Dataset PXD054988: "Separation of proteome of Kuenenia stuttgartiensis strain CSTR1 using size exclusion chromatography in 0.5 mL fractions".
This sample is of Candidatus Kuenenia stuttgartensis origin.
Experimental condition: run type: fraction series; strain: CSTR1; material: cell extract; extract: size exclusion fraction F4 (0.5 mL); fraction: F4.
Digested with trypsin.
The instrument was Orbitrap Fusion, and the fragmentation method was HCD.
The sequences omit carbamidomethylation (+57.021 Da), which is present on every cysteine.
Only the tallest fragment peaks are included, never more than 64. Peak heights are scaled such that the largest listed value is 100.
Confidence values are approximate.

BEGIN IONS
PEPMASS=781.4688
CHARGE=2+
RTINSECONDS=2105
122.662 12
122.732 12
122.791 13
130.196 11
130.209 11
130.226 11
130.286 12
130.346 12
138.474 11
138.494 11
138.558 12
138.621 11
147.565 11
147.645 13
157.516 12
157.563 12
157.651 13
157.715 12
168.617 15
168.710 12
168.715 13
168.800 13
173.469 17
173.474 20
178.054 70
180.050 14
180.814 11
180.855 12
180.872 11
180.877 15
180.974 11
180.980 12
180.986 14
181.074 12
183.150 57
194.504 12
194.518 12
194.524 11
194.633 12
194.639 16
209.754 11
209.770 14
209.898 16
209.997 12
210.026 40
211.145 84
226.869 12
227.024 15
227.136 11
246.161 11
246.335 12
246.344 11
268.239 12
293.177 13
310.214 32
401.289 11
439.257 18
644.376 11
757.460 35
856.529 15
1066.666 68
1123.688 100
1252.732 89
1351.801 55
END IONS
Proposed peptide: PLVEGPLVLQDILR
How sure: 0.99
Modifications: none
Chemical formula: C72H124N18O20
Error: -0.6 ppm
Matched intensity: 44%
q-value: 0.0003
Protein's organism: Kuenenia stuttgartiensis
Precursor neutral mass: 1560.923 Da
Fragment annotation:
- 183.150: a2
- 211.145: b2
- 310.214: b3
- 401.289: y3
- 439.257: b4
- 644.376: y5
- 757.460: y6
- 856.529: y7
- 1066.666: y9
- 1123.688: y10
- 1252.732: y11
- 1351.801: y12